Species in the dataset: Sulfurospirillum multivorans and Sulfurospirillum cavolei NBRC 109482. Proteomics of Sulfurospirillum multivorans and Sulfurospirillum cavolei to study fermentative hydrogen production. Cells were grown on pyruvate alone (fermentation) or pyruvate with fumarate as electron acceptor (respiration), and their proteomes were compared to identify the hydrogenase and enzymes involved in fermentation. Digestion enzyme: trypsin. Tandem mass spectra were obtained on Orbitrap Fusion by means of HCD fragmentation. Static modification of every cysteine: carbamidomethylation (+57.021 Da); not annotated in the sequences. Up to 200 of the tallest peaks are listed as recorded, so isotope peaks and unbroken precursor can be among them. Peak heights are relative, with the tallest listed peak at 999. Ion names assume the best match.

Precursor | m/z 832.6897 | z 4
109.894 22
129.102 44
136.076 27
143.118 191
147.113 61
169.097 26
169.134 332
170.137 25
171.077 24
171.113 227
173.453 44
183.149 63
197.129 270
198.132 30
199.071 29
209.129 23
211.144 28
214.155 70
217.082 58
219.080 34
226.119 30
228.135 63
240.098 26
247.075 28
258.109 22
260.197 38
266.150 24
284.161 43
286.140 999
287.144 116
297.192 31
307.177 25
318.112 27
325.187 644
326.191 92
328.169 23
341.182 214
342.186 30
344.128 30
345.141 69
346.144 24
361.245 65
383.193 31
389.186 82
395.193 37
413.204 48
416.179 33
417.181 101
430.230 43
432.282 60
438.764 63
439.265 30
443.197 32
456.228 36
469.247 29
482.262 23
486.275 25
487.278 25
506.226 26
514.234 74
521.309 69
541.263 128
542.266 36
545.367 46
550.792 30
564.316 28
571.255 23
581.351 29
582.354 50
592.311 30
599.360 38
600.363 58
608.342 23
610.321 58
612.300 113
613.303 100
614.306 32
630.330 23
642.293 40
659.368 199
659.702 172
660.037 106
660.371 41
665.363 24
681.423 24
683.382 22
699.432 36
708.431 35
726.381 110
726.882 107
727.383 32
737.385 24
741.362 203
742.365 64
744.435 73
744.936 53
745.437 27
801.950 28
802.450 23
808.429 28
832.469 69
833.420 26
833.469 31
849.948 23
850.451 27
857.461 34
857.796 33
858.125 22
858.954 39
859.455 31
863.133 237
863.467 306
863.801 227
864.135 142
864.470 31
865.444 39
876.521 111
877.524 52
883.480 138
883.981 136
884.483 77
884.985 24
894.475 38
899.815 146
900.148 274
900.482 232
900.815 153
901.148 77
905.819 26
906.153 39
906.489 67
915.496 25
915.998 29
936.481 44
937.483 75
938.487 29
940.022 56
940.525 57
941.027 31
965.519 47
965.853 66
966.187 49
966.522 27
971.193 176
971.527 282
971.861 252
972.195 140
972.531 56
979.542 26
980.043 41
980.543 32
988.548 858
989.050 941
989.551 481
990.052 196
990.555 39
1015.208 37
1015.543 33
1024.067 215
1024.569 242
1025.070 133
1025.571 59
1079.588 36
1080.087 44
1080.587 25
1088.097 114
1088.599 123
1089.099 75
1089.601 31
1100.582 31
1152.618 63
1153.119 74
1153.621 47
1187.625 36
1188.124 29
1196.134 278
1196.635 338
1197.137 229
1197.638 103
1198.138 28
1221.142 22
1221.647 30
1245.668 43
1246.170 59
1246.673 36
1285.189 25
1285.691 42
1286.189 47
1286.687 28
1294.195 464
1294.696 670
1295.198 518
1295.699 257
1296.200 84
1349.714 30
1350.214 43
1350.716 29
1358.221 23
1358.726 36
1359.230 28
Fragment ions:
- 147.113: y1
- 260.197: y2
- 361.245: y3
- 432.282: y4
- 545.367: y5
- 708.431: y6
- 876.521: y8
- 438.764: y8^2
- 744.435: y13^2
- 801.950: y14^2
- 883.480: y15^2
- 940.022: y16^2
- 988.548: y17^2
- 659.368: y17^3
- 1024.067: y18^2
- 1088.097: y19^2
- 1152.618: y20^2
- 1196.134: y21^2
- 1245.668: y22^2
- 1294.195: y23^2
- 863.133: y23^3
- 1358.221: y24^2
- 905.819: y24^3
- 971.193: y26^3
- 171.113: b2
- 286.140: b3
- 417.181: b4
- 514.234: b5
- 741.362: b7
- 937.483: b9
- 129.102: y1-H2O
- 979.542: y17-H2O^2
- 980.043: y17-NH3^2
- 1079.588: y19-NH3^2
- 1187.625: y21-NH3^2
- 1285.189: y23-H2O^2
- 1349.714: y24-NH3^2
- 143.118: a2
- 389.186: a4
- 169.097: internal-AP
- 169.134: internal-PV-CO
- 183.149: internal-PI-CO
- 197.129: internal-PV
- 199.071: internal-SE-H2O
- 211.144: internal-PI
- 217.082: internal-SE
- 219.080: internal-DM-CO
- 226.119: internal-QP
- 228.135: internal-VQ
- 240.098: internal-EQ-H2O
- 247.075: internal-DM
- 258.109: internal-EQ
- 266.150: internal-PVS-H2O
- 284.161: internal-PVS
- 318.112: internal-ADM
- 325.187: internal-PVQ
- 328.169: internal-MPV
- 344.128: internal-DMP
- 345.141: internal-SEQ
- 413.204: internal-PVSE
- 416.179: internal-SEQA
- 443.197: internal-DMPV
- 456.228: internal-MPVQ
- 521.309: internal-PVQPV
- 541.263: internal-PVSEQ
- 608.342: internal-PVQPVS
- 612.300: internal-PVSEQA
- 136.076: immonium Y
- 170.137: internal-PV-CO+i
- 198.132: internal-PV+i
- 287.144: b3+i
- 326.191: internal-PVQ+i
- 346.144: internal-SEQ+i
- 439.265: y8^2+i
- 542.266: internal-PVSEQ+i
- 659.702: y17^3+i
- 660.037: y17^3+2i
- 660.371: y17^3+3i
- 742.365: b7+i
- 744.936: y13^2+i
- 745.437: y13^2+2i
- 802.450: y14^2+i
- 863.467: y23^3+i
- 863.801: y23^3+2i
- 864.135: y23^3+3i
- 877.524: y8+i
- 883.981: y15^2+i
- 884.483: y15^2+2i
- 884.985: y15^2+3i
- 906.153: y24^3+i
- 906.489: y24^3+2i
- 938.487: b9+i
- 940.525: y16^2+i
- 941.027: y16^2+2i
- 971.527: y26^3+i
- 971.861: y26^3+2i
- 972.195: y26^3+3i
- 980.543: y17-NH3^2+i
- 989.050: y17^2+i
- 989.551: y17^2+2i
- 990.052: y17^2+3i
- 1024.569: y18^2+i
- 1025.070: y18^2+2i
- 1025.571: y18^2+3i
- 1080.087: y19-NH3^2+i
- 1080.587: y19-NH3^2+2i
- 1088.599: y19^2+i
- 1089.099: y19^2+2i
- 1089.601: y19^2+3i
- 1153.119: y20^2+i
- 1153.621: y20^2+2i
- 1188.124: y21-NH3^2+i
- 1196.635: y21^2+i
- 1197.137: y21^2+2i
- 1197.638: y21^2+3i
- 1246.170: y22^2+i
- 1246.673: y22^2+2i
- 1285.691: y23-H2O^2+i
- 1286.189: y23-H2O^2+2i
- 1286.687: y23-H2O^2+3i
- 1294.696: y23^2+i
- 1295.198: y23^2+2i
- 1295.699: y23^2+3i
- 1350.214: y24-NH3^2+i
- 1350.716: y24-NH3^2+2i
- 1358.726: y24^2+i
- 1359.230: y24^2+2i
Peptide candidates:
1. VADMPVQPVSEQAPIYDRPTKEPAYLATIK (confidence 0.99)
Formula: C150H239N37O46S; Error: +2.3 ppm; Explained intensity: 81%; Bond coverage: 23 of 29; Residues the ladder does not order: V1-A2, R18-E22, P23-A24